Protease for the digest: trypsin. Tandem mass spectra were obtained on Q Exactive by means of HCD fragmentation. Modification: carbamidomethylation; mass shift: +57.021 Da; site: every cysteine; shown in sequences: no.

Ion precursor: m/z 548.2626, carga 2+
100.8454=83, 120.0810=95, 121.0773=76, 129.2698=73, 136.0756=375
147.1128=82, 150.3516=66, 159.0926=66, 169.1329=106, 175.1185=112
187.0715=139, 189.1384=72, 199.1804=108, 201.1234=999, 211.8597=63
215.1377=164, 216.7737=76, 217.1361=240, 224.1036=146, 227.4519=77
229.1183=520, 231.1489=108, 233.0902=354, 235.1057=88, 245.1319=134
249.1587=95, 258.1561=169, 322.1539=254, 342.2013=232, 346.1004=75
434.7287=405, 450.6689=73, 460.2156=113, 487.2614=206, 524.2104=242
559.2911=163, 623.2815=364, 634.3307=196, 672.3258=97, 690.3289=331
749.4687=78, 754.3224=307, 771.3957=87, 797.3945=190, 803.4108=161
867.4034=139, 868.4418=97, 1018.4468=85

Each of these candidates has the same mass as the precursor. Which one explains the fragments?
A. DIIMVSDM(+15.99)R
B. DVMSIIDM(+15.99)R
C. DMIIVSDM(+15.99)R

(A)

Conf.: confident
Explained peaks:
m/z 175.1185: y1
m/z 201.1234: a2
m/z 229.1183: b2
m/z 258.1561: y2-CH4SO
m/z 322.1539: y2
m/z 342.2013: b3
m/z 460.2156: y4-CH4SO
m/z 524.2104: y4
m/z 623.2815: y5
m/z 754.3224: y6
m/z 803.4108: y7-CH4SO
m/z 867.4034: y7